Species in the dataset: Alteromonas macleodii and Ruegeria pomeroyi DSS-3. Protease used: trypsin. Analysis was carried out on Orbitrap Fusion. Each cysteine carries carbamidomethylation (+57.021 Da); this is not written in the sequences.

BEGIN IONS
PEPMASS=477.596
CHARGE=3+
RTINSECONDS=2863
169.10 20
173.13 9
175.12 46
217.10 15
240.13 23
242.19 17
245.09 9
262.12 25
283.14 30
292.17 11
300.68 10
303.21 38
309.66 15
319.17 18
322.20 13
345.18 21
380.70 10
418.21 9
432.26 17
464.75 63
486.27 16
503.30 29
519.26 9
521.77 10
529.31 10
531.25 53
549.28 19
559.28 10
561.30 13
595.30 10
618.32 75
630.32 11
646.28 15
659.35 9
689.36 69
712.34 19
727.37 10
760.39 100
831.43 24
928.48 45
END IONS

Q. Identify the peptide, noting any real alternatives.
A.
#1 LKFNPAAAGEEKR	firm

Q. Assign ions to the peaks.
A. 175.12 (y1 +R) | 303.21 (y2 +K) | 432.26 (y3 +E) | 561.30 (y4 +E) | 618.32 (y5 +G) | 309.66 (y5(2+)) | 689.36 (y6 +A) | 345.18 (y6(2+)) | 760.39 (y7 +A) | 380.70 (y7(2+)) | 831.43 (y8 +A) | 928.48 (y9 +P) | 464.75 (y9(2+)) | 521.77 (y10(2+) +N) | 595.30 (y11(2+) +F) | 659.35 (y12(2+) +K) | 242.19 (b2 +LK) | 503.30 (b4 +FN) | 300.68 (b5(2+) +P) | 486.27 (b4-17) | 292.17 (b5-17(2+)) | 169.10 (internal PA) | 240.13 (internal PAA) | 262.12 (internal FN)

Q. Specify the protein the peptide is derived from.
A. Cytoplasmic protein (SPO3566, Q5LMJ7, Ruegeria pomeroyi), residues 77 to 89.

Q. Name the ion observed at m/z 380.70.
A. m/z 380.70 corresponds to y7(2+), i.e. the last 7 residues (AAGEEKR), charge 2+.